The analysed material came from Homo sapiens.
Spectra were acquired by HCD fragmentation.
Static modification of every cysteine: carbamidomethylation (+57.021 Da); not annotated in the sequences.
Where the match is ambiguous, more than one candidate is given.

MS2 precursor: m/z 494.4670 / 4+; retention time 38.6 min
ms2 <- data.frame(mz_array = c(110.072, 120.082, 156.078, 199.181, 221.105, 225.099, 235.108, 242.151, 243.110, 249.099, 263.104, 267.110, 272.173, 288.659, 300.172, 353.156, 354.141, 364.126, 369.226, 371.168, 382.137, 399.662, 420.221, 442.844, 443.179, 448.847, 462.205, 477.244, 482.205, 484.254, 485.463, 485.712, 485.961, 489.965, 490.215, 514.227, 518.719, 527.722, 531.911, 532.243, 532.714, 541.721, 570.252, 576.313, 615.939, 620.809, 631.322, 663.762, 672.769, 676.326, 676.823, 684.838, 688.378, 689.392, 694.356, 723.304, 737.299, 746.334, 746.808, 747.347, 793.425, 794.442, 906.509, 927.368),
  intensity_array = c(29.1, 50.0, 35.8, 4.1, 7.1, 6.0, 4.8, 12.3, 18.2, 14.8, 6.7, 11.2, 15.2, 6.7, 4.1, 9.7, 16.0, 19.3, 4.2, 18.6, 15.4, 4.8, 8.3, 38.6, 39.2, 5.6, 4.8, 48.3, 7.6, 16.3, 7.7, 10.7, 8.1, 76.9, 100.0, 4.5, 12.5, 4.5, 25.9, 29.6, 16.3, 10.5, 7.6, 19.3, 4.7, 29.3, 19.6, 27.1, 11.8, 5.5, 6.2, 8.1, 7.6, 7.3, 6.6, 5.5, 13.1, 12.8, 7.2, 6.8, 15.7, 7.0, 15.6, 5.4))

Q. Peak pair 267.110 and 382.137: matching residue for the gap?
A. The observed gap, 115.027, agrees with the residue mass of aspartate (D), 115.027.

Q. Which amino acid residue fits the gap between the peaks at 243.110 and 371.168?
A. The two peaks differ by 128.058; this matches glutamine (Q), residue mass 128.059.

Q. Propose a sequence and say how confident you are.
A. EHDYRDEHFDFIQSH
Assignment confidence: 99%

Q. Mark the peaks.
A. precursor-NH3^4 = 490.215; precursor-H2O^4 = 489.965; imm(F) = 120.082; y1 = 156.078; y12^3+i = 532.243; imm(H) = 110.072; b10-H2O^2 = 663.762; y12^3 = 531.911; y5 = 631.322; b3-H2O = 364.126; y3 = 371.168; y2 = 243.110; y4 = 484.254; b8-H2O^2 = 532.714; a3 = 354.141; b3 = 382.137; b2-H2O = 249.099; b11-H2O^2 = 737.299; internal-IQ = 242.151; b10^2 = 672.769; b2 = 267.110; b8^2 = 541.721; y3-H2O = 353.156; y13^3 = 570.252; internal-FD = 263.104; y2-H2O = 225.099; b10^3 = 448.847; b7-H2O = 927.368; y14^4 = 462.205; internal-FD-CO = 235.108; b6-H2O^2 = 399.662; y14^3 = 615.939